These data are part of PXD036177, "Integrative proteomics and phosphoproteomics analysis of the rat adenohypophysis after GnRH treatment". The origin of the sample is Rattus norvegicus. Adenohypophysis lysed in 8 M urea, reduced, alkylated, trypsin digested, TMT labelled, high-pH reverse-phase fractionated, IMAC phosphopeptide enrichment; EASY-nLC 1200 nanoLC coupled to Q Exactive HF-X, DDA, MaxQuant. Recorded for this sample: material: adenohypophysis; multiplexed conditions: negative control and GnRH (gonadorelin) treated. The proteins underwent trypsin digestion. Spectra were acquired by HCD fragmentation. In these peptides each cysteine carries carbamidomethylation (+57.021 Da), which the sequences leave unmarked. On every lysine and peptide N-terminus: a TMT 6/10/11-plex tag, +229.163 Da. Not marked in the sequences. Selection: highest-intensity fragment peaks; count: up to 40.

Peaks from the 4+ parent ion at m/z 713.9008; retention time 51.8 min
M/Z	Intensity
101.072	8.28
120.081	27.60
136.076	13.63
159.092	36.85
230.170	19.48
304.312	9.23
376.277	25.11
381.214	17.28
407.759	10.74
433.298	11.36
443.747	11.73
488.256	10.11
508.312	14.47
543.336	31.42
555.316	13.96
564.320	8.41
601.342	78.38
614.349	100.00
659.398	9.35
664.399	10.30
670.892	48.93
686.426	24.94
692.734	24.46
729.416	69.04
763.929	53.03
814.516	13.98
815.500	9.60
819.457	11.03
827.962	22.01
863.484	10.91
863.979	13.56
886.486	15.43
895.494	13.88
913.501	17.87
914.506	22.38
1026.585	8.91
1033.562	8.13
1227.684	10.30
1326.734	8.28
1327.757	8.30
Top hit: ALEWPSLTAQWLPDVTRPEGK
Reliability: 99%
PTMs: only the fixed ones
Mass error: +3.6 ppm
Intensity explained: 63%
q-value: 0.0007
Measured neutral mass: 2851.574 Da
Peptide ends: one end was not made by the enzyme
Order not shown by the fragments: A1-E3, P5-S6, P13-D14, V15-T16, P18-E19
Peak identities:
101.072	imm. Q
159.092	imm. W
230.170	cleaved tag
376.277	y1
433.298	y2
508.312	y7++
543.336	b3
614.349	y9++
659.398	y4
670.892	y10++
729.416	b4
763.929	y11++
815.500	y5
819.457	y12-NH3++
827.962	y12++
863.484	y13++
863.979	y13++ isotope
895.494	b6-H2O
913.501	b6
1026.585	b7
1227.684	y9
1326.734	b10